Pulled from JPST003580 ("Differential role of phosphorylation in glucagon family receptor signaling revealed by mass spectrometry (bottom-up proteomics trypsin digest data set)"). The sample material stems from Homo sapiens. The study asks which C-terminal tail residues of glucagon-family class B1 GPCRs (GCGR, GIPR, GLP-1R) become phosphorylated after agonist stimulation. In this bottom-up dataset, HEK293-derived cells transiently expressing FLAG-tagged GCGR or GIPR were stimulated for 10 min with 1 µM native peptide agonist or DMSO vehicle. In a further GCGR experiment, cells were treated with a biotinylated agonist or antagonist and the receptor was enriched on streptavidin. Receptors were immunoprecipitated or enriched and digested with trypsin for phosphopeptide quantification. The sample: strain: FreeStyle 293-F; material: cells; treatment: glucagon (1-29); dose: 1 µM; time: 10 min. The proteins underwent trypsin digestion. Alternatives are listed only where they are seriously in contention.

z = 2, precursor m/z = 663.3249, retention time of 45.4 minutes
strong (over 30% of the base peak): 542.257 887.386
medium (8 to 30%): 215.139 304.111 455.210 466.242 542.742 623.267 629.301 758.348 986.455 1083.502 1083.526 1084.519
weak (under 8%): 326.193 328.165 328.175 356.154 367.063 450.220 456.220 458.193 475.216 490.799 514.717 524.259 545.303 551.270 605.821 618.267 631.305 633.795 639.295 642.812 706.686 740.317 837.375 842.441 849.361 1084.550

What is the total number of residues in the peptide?
A total of 11 residues.

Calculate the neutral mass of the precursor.
1324.635 Da, where the mass equals 2 times (m/z − 1.00728).

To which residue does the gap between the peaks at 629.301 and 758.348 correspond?
Peak-to-peak difference 129.047; matches glutamate (E), residue mass 129.043.

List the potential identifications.
EIPVEEYSFGR
Confidence: 0.99

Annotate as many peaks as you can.
a2+ at 215.139 | int. PVEE at 455.210 | y4+ at 466.242 | y9++ at 542.257 | y5+ at 629.301 | y6+ at 758.348 | y7+ at 887.386 | y8+ at 986.455 | y9+ at 1083.502

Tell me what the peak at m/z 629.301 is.
The peak at m/z 629.301 is assigned to y5+, which represents the last 5 residues (YSFGR), charge 1+.